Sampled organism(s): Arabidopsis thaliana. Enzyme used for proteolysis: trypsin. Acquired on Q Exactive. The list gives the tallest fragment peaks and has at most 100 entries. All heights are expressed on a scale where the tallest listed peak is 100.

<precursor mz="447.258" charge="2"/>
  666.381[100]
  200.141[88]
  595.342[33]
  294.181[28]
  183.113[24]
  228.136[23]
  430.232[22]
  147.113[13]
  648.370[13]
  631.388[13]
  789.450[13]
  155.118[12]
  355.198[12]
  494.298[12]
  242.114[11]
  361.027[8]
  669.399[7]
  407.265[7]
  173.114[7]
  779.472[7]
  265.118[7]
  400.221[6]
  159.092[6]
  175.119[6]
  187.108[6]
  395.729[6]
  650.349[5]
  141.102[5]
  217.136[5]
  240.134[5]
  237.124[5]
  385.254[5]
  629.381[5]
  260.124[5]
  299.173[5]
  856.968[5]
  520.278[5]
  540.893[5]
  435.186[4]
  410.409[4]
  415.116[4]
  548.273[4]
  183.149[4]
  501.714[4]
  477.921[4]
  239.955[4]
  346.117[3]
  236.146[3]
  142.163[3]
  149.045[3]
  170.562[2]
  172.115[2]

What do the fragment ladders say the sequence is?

The precursor's neutral mass is 892.501 Da, given m/z 447.258 and charge 2+.

y ladder from the C-terminus, baseline water + proton = 19.018:
y1 147.113: +128.095 = K
y2 294.181: +147.068 = F
y3 407.265: +113.084 = L/I
y4 494.298: +87.033 = S
y5 595.342: +101.044 = T
y6 666.381: +71.039 = A
y7 779.472: +113.091 = L/I
The gap from the last y ion to the whole peptide (MH+) is 114.04, which corresponds to N

b-ion series, N-terminus onward, starting at 1.007 (a proton):
b2 228.136: +227.129 = a gap that may be A + R, or L/I + N, or Q + V (this step gives no order)
b3 299.173: +71.037 = A
b4 400.221: +101.048 = T

The sequence assigned to this spectrum is NLATSLFK, and its computed mass is 892.502 Da. The steps do not tell L from I, so the letters chosen there are not shown by the ladders.

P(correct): 99%
Fragment matches:
147.113  y1
200.141  a2
228.136  b2
242.114  int ATS-18
260.124  int ATS
294.181  y2
299.173  b3
400.221  b4
407.265  y3
494.298  y4
595.342  y5
648.370  y6-18
666.381  y6
779.472  y7